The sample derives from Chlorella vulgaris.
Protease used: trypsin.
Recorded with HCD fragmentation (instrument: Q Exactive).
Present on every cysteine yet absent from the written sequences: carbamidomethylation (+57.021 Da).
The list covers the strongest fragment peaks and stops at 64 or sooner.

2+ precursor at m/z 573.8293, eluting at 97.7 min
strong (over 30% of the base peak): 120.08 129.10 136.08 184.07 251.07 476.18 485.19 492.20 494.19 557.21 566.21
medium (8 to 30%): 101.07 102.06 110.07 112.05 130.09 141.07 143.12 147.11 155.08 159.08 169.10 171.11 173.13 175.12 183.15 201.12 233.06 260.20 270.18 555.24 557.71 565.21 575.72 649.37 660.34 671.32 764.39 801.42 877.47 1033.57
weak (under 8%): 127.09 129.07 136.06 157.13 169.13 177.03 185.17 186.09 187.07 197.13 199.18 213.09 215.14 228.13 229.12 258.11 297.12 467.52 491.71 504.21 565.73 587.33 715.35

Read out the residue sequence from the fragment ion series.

Neutral mass 1145.644 Da (precursor m/z 573.8293, 2+).

The y ladder begins at 19.018 (water plus a proton) and is read from the C-terminus:
y1 147.11: +128.09 = K
y2 260.20: +113.09 = L/I
y? 649.37: +389.17 = a gap, left open
y? 764.39: +115.02 = D
y? 877.47: +113.08 = L/I
y? 1033.57: +156.10 = tentatively R, or G + V, order unknown
Remaining mass between the last y ion and MH+: 113.08 = L/I

b ladder, starting at 1.007 for a proton, read from the N-terminus:
b2 171.11: +170.10 = tentatively A + V, or G + L/I, order unknown
b3 270.18: +99.07 = V

b 171.11 plus y 1033.57 differs from the neutral mass plus two protons by 57.02 = G

That gives LGVLD<389.17>LK; these steps do not settle the rest. Any L could be I.

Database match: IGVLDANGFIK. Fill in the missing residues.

ANGF accounts for the 389.17 gap (calc. 389.170).
Its calculated mass is 1145.644 Da, and the precursor gives 1145.644.

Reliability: 99%
Peak identities:
| m/z | ion |
|---|---|
| 120.08 | imm. F |
| 129.10 | y1-H2O+ |
| 130.09 | y1-NH3+ |
| 143.12 | a2+ |
| 147.11 | y1+ |
| 171.11 | b2+ |
| 260.20 | y2+ |
| 270.18 | b3+ |
| 649.37 | y6+ |
| 764.39 | y7+ |
| 877.47 | y8+ |
| 1033.57 | y10+ |